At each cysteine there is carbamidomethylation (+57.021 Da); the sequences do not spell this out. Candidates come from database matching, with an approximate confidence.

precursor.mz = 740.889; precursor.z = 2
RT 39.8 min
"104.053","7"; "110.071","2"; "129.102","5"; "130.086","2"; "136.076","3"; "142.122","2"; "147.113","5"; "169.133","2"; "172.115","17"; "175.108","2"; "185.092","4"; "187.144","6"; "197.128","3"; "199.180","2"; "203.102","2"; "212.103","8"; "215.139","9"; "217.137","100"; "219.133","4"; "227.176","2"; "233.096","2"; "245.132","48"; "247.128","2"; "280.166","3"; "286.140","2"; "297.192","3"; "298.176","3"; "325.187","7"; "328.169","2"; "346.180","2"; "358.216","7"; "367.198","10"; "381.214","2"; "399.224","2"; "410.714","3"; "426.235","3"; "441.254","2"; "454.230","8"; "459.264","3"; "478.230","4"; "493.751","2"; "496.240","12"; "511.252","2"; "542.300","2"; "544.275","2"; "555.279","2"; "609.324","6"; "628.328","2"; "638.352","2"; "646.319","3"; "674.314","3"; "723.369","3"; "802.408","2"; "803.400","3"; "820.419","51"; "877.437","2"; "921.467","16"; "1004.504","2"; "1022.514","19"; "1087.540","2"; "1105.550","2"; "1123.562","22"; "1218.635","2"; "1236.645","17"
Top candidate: MILTTTPNIEGYK (confidence 0.99)
Modified residues: none
Formula: C66H109N15O21S
Bond coverage: 10 of 12
Precursor neutral mass: 1479.763 Da
Stretches of unproven order: M1-I2, G11-Y12
Labelled peaks:
"104.053","7" [imm. M]; "110.071","2" [n/a]; "129.102","5" [y1-H2O]; "130.086","2" [y1-NH3]; "136.076","3" [imm. Y]; "142.122","2" [n/a]; "147.113","5" [y1]; "169.133","2" [n/a]; "172.115","17" [n/a]; "175.108","2" [internal-TT-CO]; "185.092","4" [internal-TT-H2O]; "187.144","6" [internal-LT-CO]; "197.128","3" [internal-LT-H2O]; "199.180","2" [internal-IL-CO]; "203.102","2" [internal-TT]; "212.103","8" [internal-PN]; "215.139","9" [internal-LT]; "217.137","100" [a2]; "219.133","4" [n/a]; "227.176","2" [internal-IL]; "233.096","2" [n/a]; "245.132","48" [b2]; "247.128","2" [n/a]; "280.166","3" [n/a]; "286.140","2" [n/a]; "297.192","3" [n/a]; "298.176","3" [n/a]; "325.187","7" [internal-PNI]; "328.169","2" [n/a]; "346.180","2" [n/a]; "358.216","7" [b3]; "367.198","10" [y3]; "381.214","2" [n/a]; "399.224","2" [n/a]; "410.714","3" [y7 2+]; "426.235","3" [internal-TPNI]; "441.254","2" [b4-H2O]; "454.230","8" [internal-PNIE]; "459.264","3" [b4]; "478.230","4" [y4-H2O]; "493.751","2" [n/a]; "496.240","12" [y4]; "511.252","2" [internal-PNIEG]; "542.300","2" [b5-H2O]; "544.275","2" [n/a]; "555.279","2" [n/a]; "609.324","6" [y5]; "628.328","2" [n/a]; "638.352","2" [n/a]; "646.319","3" [n/a]; "674.314","3" [internal-PNIEGY]; "723.369","3" [y6]; "802.408","2" [y7-H2O]; "803.400","3" [y7-NH3]; "820.419","51" [y7]; "877.437","2" [n/a]; "921.467","16" [y8]; "1004.504","2" [y9-H2O]; "1022.514","19" [y9]; "1087.540","2" [n/a]; "1105.550","2" [y10-H2O]; "1123.562","22" [y10]; "1218.635","2" [y11-H2O]; "1236.645","17" [y11]

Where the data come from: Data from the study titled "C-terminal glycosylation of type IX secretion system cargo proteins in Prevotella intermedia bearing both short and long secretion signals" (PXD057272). The sample was obtained from Prevotella intermedia ATCC 25611 = DSM 20706. The sample was digested using trypsin. Analysis was carried out on Orbitrap Fusion Lumos.